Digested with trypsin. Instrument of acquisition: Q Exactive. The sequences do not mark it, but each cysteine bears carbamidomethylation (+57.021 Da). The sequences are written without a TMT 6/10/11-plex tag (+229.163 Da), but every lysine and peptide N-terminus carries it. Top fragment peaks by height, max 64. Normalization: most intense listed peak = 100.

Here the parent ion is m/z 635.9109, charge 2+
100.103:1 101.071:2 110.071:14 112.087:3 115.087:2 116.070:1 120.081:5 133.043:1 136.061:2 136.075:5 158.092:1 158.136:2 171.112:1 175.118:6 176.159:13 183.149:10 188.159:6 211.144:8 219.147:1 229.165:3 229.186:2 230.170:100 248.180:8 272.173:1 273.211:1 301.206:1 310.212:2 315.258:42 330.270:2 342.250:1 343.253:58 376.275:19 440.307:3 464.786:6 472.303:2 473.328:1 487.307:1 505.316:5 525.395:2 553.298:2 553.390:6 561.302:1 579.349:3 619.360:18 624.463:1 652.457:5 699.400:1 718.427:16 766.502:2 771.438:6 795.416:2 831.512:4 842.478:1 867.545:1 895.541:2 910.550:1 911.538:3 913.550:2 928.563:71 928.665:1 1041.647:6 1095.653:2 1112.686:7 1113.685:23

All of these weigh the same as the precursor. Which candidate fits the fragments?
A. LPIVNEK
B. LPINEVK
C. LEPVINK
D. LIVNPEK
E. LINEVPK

LPIVNEK, option A. Matched b and y ions per candidate: 13 for A, 9 for B, 6 for C, 7 for D and 6 for E.

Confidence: 99%
Peak labels:
m/z 183.15: internal PI-CO
m/z 211.14: internal PI
m/z 230.17: whole tag
m/z 310.21: internal PIV
m/z 315.26: a1
m/z 343.25: b1
m/z 376.28: y1
m/z 440.31: b2
m/z 464.79: y6^2
m/z 487.31: y2-H2O
m/z 505.32: y2
m/z 525.40: a3
m/z 553.30: internal PIVNE
m/z 553.39: b3
m/z 619.36: y3
m/z 624.46: a4
m/z 652.46: b4
m/z 718.43: y4
m/z 766.50: b5
m/z 831.51: y5
m/z 867.55: a6
m/z 895.54: b6
m/z 910.55: y6-H2O
m/z 911.54: y6-NH3
m/z 928.56: y6